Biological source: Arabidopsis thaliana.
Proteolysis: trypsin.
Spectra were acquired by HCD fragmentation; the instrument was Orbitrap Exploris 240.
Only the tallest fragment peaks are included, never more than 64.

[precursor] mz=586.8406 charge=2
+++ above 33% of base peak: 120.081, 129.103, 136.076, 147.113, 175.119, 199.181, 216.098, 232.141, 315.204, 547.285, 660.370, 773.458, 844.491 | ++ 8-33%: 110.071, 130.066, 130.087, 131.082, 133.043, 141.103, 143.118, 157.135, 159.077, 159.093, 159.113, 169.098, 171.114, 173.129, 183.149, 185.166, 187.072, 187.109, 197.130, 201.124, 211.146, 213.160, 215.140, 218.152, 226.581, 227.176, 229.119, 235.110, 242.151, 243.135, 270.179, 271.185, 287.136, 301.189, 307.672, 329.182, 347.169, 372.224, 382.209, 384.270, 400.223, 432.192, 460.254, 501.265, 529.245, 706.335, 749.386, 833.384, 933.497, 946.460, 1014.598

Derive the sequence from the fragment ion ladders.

The precursor appears at m/z 586.8406 with charge 2+; its neutral mass is 1171.667 Da.

y series, reading in from the C-terminus, initial value water plus a proton (19.018):
y1 175.119: +156.101 = R
y2 232.141: +57.022 = G
y3 347.169: +115.028 = possibly D
y4 460.254: +113.085 = L/I
y5 547.285: +87.031 = S
y6 660.370: +113.085 = L/I
y7 773.458: +113.088 = L/I
y8 844.491: +71.033 = A
y10 1014.598: +170.107 = a mass that would fit A + V, or G + L/I
Difference between MH+ and the last y ion: 158.08 = a mass that would fit A + S, or G + T

Reading from the N-terminal end, the b series starts at a proton (1.007):
b2 159.077: +158.070 = a mass that would fit A + S, or G + T
b3 216.098: +57.021 = G
b4 329.182: +113.084 = L/I
b5 400.223: +71.041 = A

The steps fix [158.070 Da]GLALLSL[115.028 Da]GR, where a mass stands for residues that they leave open. Each L may be isoleucine.

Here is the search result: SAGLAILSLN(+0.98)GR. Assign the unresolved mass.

The gap of 158.070 is SA, calculated 158.069.
The gap of 115.028 is N(+0.98), calculated 115.027.
The peptide's calculated mass is 1171.656 Da.

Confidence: 0.99
Peak labels: 131.082 a2 | 159.077 b2 | 175.119 y1 | 216.098 b3 | 232.141 y2 | 242.151 internal-AGL | 301.189 a4 | 329.182 b4 | 347.169 y3 | 372.224 a5 | 382.209 b5-H2O | 400.223 b5 | 460.254 y4 | 547.285 y5 | 660.370 y6 | 773.458 y7 | 844.491 y8 | 1014.598 y10